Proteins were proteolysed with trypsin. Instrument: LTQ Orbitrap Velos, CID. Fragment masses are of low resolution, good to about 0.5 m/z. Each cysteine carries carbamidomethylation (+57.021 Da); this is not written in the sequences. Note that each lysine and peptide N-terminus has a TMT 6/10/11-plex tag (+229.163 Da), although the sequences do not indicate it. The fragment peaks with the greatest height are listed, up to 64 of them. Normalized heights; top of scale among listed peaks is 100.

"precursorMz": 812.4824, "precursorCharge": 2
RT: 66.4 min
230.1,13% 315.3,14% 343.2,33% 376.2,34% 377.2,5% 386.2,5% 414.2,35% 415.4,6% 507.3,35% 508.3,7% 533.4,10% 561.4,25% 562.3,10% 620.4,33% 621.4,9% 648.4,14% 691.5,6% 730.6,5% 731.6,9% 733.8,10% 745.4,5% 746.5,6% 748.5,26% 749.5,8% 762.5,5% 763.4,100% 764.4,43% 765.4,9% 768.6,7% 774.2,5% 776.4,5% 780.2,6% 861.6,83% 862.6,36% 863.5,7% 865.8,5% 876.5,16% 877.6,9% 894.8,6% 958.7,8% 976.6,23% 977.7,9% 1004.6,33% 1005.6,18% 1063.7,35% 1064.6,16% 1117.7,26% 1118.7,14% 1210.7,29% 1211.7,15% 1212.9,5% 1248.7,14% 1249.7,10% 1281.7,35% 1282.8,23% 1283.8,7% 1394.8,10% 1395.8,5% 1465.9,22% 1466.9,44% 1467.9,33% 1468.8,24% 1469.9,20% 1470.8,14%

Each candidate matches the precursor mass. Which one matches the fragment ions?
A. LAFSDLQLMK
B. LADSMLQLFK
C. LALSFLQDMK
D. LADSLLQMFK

LAFSDLQLMK, option A.

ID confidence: 0.99
Matched peaks: 376.2 is y(1) | 507.3 is y(2) | 620.4 is y(3) | 748.5 is y(4) | 861.6 is y(5) | 976.6 is y(6) | 1063.7 is y(7) | 1210.7 is y(8) | 1281.7 is y(9) | 343.2 is b(1) | 414.2 is b(2) | 561.4 is b(3) | 648.4 is b(4) | 763.4 is b(5) | 876.5 is b(6) | 1004.6 is b(7) | 1117.7 is b(8) | 1248.7 is b(9) | 730.6 is y(4)-H2O | 958.7 is y(6)-H2O | 745.4 is b(5)-H2O | 746.5 is b(5)-NH3 | 315.3 is a(1) | 386.2 is a(2) | 533.4 is a(3) | 377.2 is y(1) isotope | 415.4 is b(2) isotope | 508.3 is y(2) isotope | 562.3 is b(3) isotope | 621.4 is y(3) isotope | 749.5 is y(4) isotope | 764.4 is b(5) isotope | 862.6 is y(5) isotope | 877.6 is b(6) isotope | 977.7 is y(6) isotope | 1005.6 is b(7) isotope | 1064.6 is y(7) isotope | 1118.7 is b(8) isotope | 1211.7 is y(8) isotope | 1249.7 is b(9) isotope | 1282.8 is y(9) isotope